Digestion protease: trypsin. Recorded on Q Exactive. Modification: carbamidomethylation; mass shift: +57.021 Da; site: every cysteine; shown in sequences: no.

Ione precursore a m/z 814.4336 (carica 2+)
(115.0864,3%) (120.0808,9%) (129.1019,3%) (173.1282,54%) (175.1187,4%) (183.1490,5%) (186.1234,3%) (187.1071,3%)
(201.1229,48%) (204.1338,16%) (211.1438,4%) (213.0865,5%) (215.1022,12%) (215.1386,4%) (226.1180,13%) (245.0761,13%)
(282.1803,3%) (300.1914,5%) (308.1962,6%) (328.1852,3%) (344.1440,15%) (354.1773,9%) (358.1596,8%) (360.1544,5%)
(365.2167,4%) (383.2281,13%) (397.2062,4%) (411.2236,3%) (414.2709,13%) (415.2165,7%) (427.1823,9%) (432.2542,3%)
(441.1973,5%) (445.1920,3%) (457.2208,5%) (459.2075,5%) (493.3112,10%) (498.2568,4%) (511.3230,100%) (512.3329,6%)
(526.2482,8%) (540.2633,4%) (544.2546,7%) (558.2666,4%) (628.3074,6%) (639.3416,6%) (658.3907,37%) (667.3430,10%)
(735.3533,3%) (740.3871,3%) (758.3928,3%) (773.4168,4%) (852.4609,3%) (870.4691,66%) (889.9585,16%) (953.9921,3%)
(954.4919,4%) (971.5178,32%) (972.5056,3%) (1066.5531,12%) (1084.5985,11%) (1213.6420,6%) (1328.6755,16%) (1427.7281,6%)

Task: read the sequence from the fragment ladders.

The uncharged mass of the precursor at m/z 814.4336 (2+) is 1626.853 Da.

y ions in order from the C-terminus, measured from water plus a proton (19.018):
y2 204.1338: +185.1160 = a gap (could be G + K, in either order)
y4 414.2709: +210.1371 = a gap (could be L/I + P, in either order)
y5 511.3230: +97.0521 = P
y6 658.3907: +147.0677 = F
y7 773.4168: +115.0261 = D
y8 870.4691: +97.0523 = P
y9 971.5178: +101.0487 = T
y10 1084.5985: +113.0807 = L/I
y11 1213.6420: +129.0435 = E
y12 1328.6755: +115.0335 = D
y13 1427.7281: +99.0526 = V
MH+ exceeds the last y ion by 200.13, corresponding to a gap (could be L/I + S, or T + V, in either order)

From the N-terminus, the b series, with one proton (1.007) as its origin:
b2 201.1229: +200.1156 = a gap (could be L/I + S, or T + V, in either order)
b3 300.1914: +99.0685 = V
b4 415.2165: +115.0251 = D
b5 544.2546: +129.0381 = E
b7 758.3928: +214.1382 = a gap (could be L/I + T, in either order)

These steps get as far as [200.1156]VDELTPDFP[210.1371][185.1160], leaving the gaps open. Leu and Ile weigh the same, so both are written L.

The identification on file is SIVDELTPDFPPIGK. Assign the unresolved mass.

200.1156 = SI (calculated 200.116)
210.1371 = PI (calculated 210.137)
185.1160 = GK (calculated 185.116)
Calculated mass 1626.850 Da; observed 1626.853 Da.

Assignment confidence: 0.99
Ion assignments:
- imm(F), 120.0808
- y1-H2O, 129.1019
- a2, 173.1282
- internal-PI-CO, 183.1490
- y2-H2O, 186.1234
- y2-NH3, 187.1071
- b2, 201.1229
- y2, 204.1338
- internal-PI, 211.1438
- internal-PD, 213.0865
- internal-VD, 215.1022
- internal-LT, 215.1386
- internal-DE, 245.0761
- b3-H2O, 282.1803
- b3, 300.1914
- internal-PPI, 308.1962
- internal-IVD, 328.1852
- internal-VDE, 344.1440
- internal-DEL, 358.1596
- internal-PDF, 360.1544
- internal-PPIG, 365.2167
- b4-H2O, 397.2062
- y4, 414.2709
- b4, 415.2165
- internal-DELT, 459.2075
- y5, 511.3230
- b5-H2O, 526.2482
- b5, 544.2546
- y6, 658.3907
- internal-PDFPPI, 667.3430
- b7-H2O, 740.3871
- b7, 758.3928
- y7, 773.4168
- y8-H2O, 852.4609
- y8, 870.4691
- y9-NH3, 954.4919
- y9, 971.5178
- y10, 1084.5985
- y11, 1213.6420
- y12, 1328.6755
- y13, 1427.7281